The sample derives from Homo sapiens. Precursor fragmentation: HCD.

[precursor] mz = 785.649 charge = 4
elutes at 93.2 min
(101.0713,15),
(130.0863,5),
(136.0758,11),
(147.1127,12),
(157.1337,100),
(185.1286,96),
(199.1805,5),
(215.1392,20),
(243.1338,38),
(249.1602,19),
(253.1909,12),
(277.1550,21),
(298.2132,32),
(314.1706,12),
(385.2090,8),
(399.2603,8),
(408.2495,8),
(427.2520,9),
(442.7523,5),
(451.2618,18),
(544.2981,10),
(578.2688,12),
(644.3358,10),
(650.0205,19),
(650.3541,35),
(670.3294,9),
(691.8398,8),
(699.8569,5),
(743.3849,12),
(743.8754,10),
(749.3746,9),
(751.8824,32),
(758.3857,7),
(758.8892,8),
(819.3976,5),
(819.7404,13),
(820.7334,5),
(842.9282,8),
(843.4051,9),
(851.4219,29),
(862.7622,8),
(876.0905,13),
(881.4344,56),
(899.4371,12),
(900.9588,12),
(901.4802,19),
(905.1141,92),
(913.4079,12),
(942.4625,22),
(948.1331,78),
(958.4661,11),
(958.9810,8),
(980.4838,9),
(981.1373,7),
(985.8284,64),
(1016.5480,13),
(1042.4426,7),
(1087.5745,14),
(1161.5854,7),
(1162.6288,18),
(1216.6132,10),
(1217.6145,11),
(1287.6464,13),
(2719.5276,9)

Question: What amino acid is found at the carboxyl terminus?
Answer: Lysine [K].

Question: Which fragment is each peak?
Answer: 101.07 = immonium Q, 130.09 = y1-NH3, 147.11 = y1, 157.13 = a2, 185.13 = b2, 215.14 = internal LE-CO, 243.13 = internal LE, 298.21 = b3, 314.17 = internal LEA, 399.26 = a4, 427.25 = b4, 442.75 = y7-NH3++, 451.26 = y7++, 544.30 = y9++, 644.34 = y11++, 670.33 = b13++, 699.86 = y12-NH3++, 751.88 = y13++, 819.74 = y22+++, 842.93 = y15-NH3++, 851.42 = y15++, 881.43 = y24+++, 900.96 = y16++, 905.11 = y25+++, 948.13 = y26+++, 958.47 = y17++, 985.83 = y27+++, 1016.55 = y8, 1087.57 = y9, 1216.61 = y10, 1217.61 = y10 isotope, 1287.65 = y11

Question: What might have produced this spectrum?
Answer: ALLEAGQARDAQDVQASQAEADQQQTRLK
Match confidence: 99%

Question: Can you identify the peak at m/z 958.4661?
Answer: The ion y17++ accounts for m/z 958.4661: the last 17 residues (DVQASQAEADQQQTRLK), charge 2+.

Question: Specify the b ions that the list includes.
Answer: b2, b3, b4 and b13.

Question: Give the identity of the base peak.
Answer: For m/z 157.1337, the assignment is a2: the first 2 residues (AL), charge 1+, minus CO.

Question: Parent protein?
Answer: Ribosome-binding protein 1 (RRBP1, Q9P2E9), residues 962 to 990.